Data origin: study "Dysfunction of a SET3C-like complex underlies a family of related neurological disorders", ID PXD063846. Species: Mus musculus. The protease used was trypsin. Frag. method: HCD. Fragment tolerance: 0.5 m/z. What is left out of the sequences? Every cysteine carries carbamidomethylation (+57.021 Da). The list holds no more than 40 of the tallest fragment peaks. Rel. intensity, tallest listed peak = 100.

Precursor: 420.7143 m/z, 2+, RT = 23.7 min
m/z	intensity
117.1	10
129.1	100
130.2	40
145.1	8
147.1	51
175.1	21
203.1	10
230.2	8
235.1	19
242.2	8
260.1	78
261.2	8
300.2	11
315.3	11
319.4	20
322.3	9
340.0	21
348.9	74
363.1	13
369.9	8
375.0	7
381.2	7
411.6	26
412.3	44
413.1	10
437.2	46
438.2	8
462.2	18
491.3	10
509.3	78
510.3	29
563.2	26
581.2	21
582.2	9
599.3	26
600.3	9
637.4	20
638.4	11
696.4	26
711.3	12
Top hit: GSPHSDLK
Estimated confidence: 0.99
Competing matches: none
Modifications: none | Calculated monoisotopic mass: 839.4137 Da | Share of listed intensity explained: 52% | Bonds covered: 6 of 7 | Protein: Nuclear receptor corepressor 1 (Ncor1, Q60974) | Protein's organism: Mus musculus | Precursor neutral mass: 839.414 Da | Residues whose order the peaks leave open: G1-S2
Fragment ions: 147.1 y1, 260.1 y2, 375.0 y3, 462.2 y4, 599.3 y5, 300.2 y5 2+, 696.4 y6, 348.9 y6 2+, 145.1 b2, 581.2 b6, 129.1 y1-H2O, 563.2 b6-H2O, 117.1 a2, 242.2 b3 or y2-H2O, 411.6 parent-H2O 2+, 582.2 b6 iso1, 600.3 y5 iso1